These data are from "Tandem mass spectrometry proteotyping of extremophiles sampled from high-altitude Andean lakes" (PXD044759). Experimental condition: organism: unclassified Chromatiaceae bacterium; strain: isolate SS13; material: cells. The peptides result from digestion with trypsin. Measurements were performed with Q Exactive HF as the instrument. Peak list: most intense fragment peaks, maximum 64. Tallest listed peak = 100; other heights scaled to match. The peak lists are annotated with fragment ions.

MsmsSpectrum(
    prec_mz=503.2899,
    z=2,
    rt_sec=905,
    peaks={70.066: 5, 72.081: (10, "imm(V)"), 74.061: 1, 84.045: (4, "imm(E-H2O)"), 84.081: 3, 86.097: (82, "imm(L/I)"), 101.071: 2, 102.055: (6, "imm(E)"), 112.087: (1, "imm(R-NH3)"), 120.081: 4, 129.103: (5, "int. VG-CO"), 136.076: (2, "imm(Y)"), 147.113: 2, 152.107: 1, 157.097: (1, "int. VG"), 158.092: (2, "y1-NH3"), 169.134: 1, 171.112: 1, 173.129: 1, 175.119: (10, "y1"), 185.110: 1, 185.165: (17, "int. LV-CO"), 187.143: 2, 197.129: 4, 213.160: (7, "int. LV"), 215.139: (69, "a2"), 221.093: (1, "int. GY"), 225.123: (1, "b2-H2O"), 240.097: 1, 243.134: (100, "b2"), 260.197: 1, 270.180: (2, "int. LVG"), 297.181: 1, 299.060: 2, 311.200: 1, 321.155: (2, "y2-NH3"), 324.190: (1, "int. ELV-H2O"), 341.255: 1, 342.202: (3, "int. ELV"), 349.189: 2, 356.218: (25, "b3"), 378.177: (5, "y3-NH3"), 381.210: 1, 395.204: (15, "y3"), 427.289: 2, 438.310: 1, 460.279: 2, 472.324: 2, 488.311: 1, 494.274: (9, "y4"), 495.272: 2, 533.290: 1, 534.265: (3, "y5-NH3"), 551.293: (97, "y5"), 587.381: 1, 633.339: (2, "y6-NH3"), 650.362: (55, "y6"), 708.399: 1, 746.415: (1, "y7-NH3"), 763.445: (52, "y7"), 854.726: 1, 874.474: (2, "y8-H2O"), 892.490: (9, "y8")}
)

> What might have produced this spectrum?
LELVGVGYR
Confidence in the match: 99%

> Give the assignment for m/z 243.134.
What appears at m/z 243.134 is b2, namely the first 2 residues (LE), charge 1+.

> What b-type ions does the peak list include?
b2 and b3.

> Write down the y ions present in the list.
y1, y3, y4, y5, y6, y7 and y8.

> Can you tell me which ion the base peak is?
The identity of the m/z 243.134 peak is b2: the first 2 residues (LE), charge 1+.